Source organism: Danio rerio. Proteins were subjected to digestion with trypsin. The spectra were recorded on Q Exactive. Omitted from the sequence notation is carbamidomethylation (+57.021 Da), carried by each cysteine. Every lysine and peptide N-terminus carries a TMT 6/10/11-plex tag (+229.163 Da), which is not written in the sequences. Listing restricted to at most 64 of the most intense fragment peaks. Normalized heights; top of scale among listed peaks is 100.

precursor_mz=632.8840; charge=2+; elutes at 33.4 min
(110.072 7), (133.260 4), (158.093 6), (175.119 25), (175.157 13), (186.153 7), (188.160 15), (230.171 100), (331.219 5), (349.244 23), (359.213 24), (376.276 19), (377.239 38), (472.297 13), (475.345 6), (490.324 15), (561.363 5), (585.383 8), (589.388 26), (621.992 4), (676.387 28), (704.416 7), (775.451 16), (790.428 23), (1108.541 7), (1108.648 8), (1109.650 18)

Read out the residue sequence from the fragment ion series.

The precursor m/z of 632.8840 at charge 2+ translates to a neutral mass of 1263.753 Da.

The y-ion series, read from the C-terminus, with a start of 19.018 (water plus a proton):
y1 376.276: +357.258 = K(+229.16)
y2 475.345: +99.069 = V
y3 589.388: +114.043 = N
y4 704.416: +115.028 = D
y5 775.451: +71.035 = A
The whole peptide (MH+) lies 489.31 above the last y ion, matching possibly F + L/I, after taking off the terminal +229.16

Reading the b ions from the N-terminus, with a proton (1.007) as the start:
b1 377.239: +376.232 = F with the terminal +229.16
b2 490.324: +113.085 = L/I
b3 561.363: +71.039 = A
b4 676.387: +115.024 = D
b5 790.428: +114.041 = N
Gap from the last b ion to MH+ - H2O: 456.32 = possibly K(+229.16) + V

The peptide in the match is FIADNVK, at 1263.759 Da by calculation. Caveat: nothing in these steps tells L from I.

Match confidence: 99%
Fragment annotation:
mz,ion
230.17,tag ion
349.24,a1
376.28,y1
377.24,b1
475.35,y2
490.32,b2
561.36,b3
589.39,y3
676.39,b4
704.42,y4
775.45,y5
790.43,b5